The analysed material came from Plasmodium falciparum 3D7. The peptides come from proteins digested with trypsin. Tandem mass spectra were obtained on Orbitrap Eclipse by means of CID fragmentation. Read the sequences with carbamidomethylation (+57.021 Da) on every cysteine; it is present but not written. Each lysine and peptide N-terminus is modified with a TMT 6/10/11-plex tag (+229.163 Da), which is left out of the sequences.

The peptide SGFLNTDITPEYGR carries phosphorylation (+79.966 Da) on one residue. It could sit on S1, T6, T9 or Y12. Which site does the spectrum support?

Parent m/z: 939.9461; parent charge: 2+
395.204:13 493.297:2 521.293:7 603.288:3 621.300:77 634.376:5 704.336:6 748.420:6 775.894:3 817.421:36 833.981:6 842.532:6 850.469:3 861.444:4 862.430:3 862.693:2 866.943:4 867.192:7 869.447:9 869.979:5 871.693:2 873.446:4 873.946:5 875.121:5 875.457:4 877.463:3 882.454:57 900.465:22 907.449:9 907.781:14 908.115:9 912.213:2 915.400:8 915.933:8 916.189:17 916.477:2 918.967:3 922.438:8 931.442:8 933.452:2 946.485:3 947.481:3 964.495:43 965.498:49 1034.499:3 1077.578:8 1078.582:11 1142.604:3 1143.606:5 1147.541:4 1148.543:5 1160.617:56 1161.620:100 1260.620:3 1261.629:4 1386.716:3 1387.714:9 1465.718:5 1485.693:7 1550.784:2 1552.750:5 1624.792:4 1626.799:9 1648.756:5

Site assignment: T9 (SGFLNTDIT(+79.97)PEYGR). Agreement with y7 at 915.400, b7 at 964.495 and b8 at 1077.578 is found for T9 but not for T6. T9 fits y3 at 395.204 and y5 at 621.300; the alternative, Y12, fails to. A modification at T9 accounts for y7 at 915.400, b7 at 964.495 and b8 at 1077.578, whereas one at S1 does not.

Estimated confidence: 0.99
Fragment matches:
395.204  y3
621.300  y5
915.400  y7
521.293  b3
634.376  b4
748.420  b5
964.495  b7
1077.578  b8
603.288  y5-H2O
704.336  y6-H3PO4
817.421  y7-H3PO4
1147.541  y10-H3PO4
1260.620  y11-H3PO4
946.485  b7-H2O
1160.617  b9-H3PO4
1386.716  b11-H3PO4
493.297  a3
947.481  b7-H2O 13C
965.498  b7 13C
1148.543  y10-H3PO4 13C